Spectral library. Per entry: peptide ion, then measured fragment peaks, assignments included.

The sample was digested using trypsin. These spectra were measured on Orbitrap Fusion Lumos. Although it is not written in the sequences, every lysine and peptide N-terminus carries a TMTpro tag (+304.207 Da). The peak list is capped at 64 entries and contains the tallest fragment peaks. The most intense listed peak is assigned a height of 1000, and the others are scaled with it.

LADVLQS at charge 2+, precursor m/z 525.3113
(198.087, 17); (199.071, 36); (216.097, 135) = y2-H2O
(217.081, 93) = y2-NH3; (226.822, 39); (230.170, 19)
(234.108, 44) = y2; (242.149, 33) = int LQ; (305.214, 25) = whole tag
(334.241, 12); (362.235, 283); (390.303, 27) = a1
(404.281, 12); (418.298, 108) = b1; (451.319, 26)
(489.335, 64) = b2; (497.304, 255); (506.361, 12)
(535.322, 16); (550.385, 12); (597.320, 11)
(603.359, 21); (604.362, 1000) = b3; (675.436, 97) = a4
(702.434, 12); (703.430, 603) = b4; (788.518, 25) = a5
(816.513, 118) = b5
Probability correct: 0.98

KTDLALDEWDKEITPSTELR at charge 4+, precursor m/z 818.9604
(175.118, 92) = y1; (226.813, 208); (226.830, 191)
(230.169, 145); (232.177, 59); (233.186, 59)
(288.202, 271) = y2; (355.264, 30); (369.263, 51) = b1^2+
(388.288, 31); (405.787, 28); (476.794, 35)
(477.298, 491) = b3^2+; (533.794, 36); (533.839, 158) = b4^2+
(568.862, 27); (569.358, 207) = b5^2+; (582.397, 27)
(611.907, 34); (625.901, 97) = b6^2+; (678.421, 30)
(683.412, 351) = b7^2+; (702.375, 412) = y6; (739.428, 377) = y10^2+
(743.432, 104) = b11^3+; (747.932, 163) = b8^2+; (786.447, 167) = b12^3+
(803.421, 239) = y7; (814.708, 183) = parent-NH3^4+; (824.137, 117) = b13^3+
(898.486, 178) = b10^2+; (916.505, 162) = y8; (945.501, 34) = y13-H2O^2+
(954.502, 231) = y13^2+; (990.877, 29); (996.214, 44)
(1037.900, 385); (1039.903, 1000); (1101.604, 59)
(1104.069, 42) = y16^2+; (1104.581, 64); (1158.148, 50)
(1160.621, 138) = y17^2+; (1187.669, 44); (1200.166, 45)
(1204.697, 28); (1205.662, 46); (1206.682, 41)
(1208.668, 36); (1209.166, 81); (1211.698, 41)
(1268.653, 47) = y19^2+; (1318.714, 42); (1322.738, 84)
(1365.816, 43) = b7; (1475.782, 84); (1477.778, 109)
(1481.797, 286); (1619.824, 27); (1640.837, 55)
(1753.865, 33); (2678.641, 27); (2947.836, 29)
(2981.585, 99)
Probability correct: 0.99

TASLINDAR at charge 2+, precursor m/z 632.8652
(226.819, 258); (229.129, 47) = y2-NH3; (230.169, 78)
(232.176, 80); (246.156, 1000) = y2; (305.215, 71) = whole tag
(361.182, 46) = y3; (376.250, 57); (406.263, 100) = b1
(419.239, 131); (420.243, 219); (447.249, 119)
(447.751, 128); (451.319, 123); (461.246, 141)
(461.747, 222); (477.299, 278) = b2; (497.284, 97)
(506.335, 71); (507.340, 203); (511.280, 91)
(522.357, 189); (546.798, 100); (548.298, 162)
(564.329, 135) = b3; (593.390, 70); (606.407, 106)
(607.411, 118); (660.382, 187); (661.386, 205)
(677.416, 244) = b4; (705.404, 59); (719.491, 45)
(720.492, 47); (758.447, 43); (759.450, 107)
(760.451, 170); (762.429, 299); (788.420, 48) = y7
(790.499, 103) = b5; (847.536, 55); (848.549, 86)
(859.458, 93) = y8; (875.511, 50); (904.534, 47) = b6
(963.577, 44); (1001.581, 55); (1019.570, 260) = b7
(1033.540, 43); (1086.542, 65); (1087.555, 80)
(1090.616, 53) = b8; (1091.580, 43); (1092.569, 70)
(1103.578, 569); (1104.631, 125); (1105.566, 895)
(1106.662, 419); (1107.630, 346); (1108.650, 340)
(1109.594, 540); (1110.583, 244); (1111.669, 193)
(1112.666, 204)
Probability correct: 0.99

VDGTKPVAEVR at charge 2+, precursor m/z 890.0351
(175.119, 123) = y1; (186.347, 52); (193.394, 40)
(195.080, 41); (222.013, 43); (226.818, 600)
(226.834, 88); (232.177, 93); (241.490, 39)
(274.187, 179) = y2; (287.268, 37); (305.215, 45) = whole tag
(376.288, 47) = a1; (404.285, 114) = b1; (428.260, 306)
(474.267, 55) = y4; (519.312, 209) = b2; (555.844, 51)
(630.887, 54) = y9^2+; (631.384, 258); (670.387, 133) = y6
(745.335, 56); (753.449, 60) = b9^2+; (753.952, 82) = b9^2+ 13C
(811.988, 45); (860.518, 88); (881.530, 150) = parent-NH3^2+
(882.021, 222); (1101.623, 54); (1109.687, 67) = b5
(1156.042, 45); (1260.759, 261) = y9; (1261.762, 456)
(1375.788, 78) = y10; (1376.796, 133); (1430.415, 51)
(1550.907, 65); (1602.916, 112); (1617.931, 214)
(1618.935, 773); (1620.926, 1000); (1623.959, 134)
(1624.950, 467); (1649.931, 86); (1742.568, 44)
(1787.396, 49)
Probability correct: 0.99